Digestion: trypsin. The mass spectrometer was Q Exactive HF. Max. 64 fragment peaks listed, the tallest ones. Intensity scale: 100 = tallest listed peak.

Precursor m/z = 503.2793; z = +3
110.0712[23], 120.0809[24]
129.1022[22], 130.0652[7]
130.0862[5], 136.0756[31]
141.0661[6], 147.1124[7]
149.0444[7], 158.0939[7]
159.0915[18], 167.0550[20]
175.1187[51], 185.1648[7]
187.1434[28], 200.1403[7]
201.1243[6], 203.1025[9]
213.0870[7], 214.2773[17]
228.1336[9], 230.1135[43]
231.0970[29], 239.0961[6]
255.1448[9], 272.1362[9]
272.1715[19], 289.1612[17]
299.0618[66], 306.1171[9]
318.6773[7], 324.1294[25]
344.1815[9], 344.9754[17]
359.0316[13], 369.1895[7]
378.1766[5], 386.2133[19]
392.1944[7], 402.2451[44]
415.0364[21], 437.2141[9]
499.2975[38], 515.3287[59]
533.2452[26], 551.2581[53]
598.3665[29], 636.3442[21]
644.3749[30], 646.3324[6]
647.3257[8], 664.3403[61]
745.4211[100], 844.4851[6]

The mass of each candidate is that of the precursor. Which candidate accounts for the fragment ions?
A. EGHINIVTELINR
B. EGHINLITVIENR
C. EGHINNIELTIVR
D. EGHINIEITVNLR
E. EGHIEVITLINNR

A; EGHINIVTELINR. Matched b and y ions stand at 11 for A, 7 for B, 4 for C, 7 for D and 4 for E.

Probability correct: 99%
Identified fragments:
mz,ion
175.1187,y_1
289.1612,y_2
402.2451,y_3
515.3287,y_4
644.3749,y_5
745.4211,y_6
844.4851,y_7
324.1294,b_3
437.2141,b_4
551.2581,b_5
664.3403,b_6
158.0939,y_1-NH3
272.1362,y_2-NH3
306.1171,b_3-H2O
533.2452,b_5-H2O
646.3324,b_6-H2O
636.3442,a_6
200.1403,int(IN-CO)
201.1243,int(VT)
203.1025,int(TE-CO)
213.0870,int(TE-H2O)
228.1336,int(IN)
231.0970,int(TE)
344.1815,int(TEL)
110.0712,H immonium